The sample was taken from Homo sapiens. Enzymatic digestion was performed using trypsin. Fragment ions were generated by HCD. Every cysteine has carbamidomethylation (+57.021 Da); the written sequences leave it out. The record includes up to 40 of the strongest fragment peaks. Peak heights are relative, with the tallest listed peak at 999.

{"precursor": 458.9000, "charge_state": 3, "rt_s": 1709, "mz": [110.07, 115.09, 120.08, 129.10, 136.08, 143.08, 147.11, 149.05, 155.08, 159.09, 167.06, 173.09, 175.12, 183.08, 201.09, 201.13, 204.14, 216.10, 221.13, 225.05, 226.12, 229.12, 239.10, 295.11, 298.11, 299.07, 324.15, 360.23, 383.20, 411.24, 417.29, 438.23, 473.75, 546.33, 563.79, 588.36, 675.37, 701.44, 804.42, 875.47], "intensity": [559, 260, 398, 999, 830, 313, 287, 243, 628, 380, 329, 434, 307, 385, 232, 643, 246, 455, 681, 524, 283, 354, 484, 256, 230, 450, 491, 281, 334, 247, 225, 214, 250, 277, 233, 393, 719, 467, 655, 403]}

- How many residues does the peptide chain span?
  Residues: 13.

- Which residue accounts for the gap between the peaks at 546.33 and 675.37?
  Difference 129.04, in line with glutamate (E) (residue mass 129.04).

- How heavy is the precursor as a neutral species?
  The calculation (m/z − 1.00728) × 3 returns 1373.678 Da.

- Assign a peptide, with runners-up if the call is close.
  EADLAAQ(+0.98)EEAAKK
Chance of being right: 0.99

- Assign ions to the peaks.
  y1 (147.11), y4 (417.29), y5 (546.33), y6 (675.37), y7 (804.42), y8++ (438.23), y9++ (473.75), b2 (201.09), y1-H2O (129.10), b2-H2O (183.08), b3-H2O (298.11), a2 (173.09)

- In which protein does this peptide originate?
  Large ribosomal subunit protein uL11m (MRPL11, Q9Y3B7), residues 180 to 192.

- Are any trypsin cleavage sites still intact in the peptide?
  Yes: after K12 (1 in all).

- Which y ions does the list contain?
  y1, y4, y5, y6, y7, y8 and y9.

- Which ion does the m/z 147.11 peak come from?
  The m/z 147.11 peak is y1, meaning the last residue (K), charge 1+.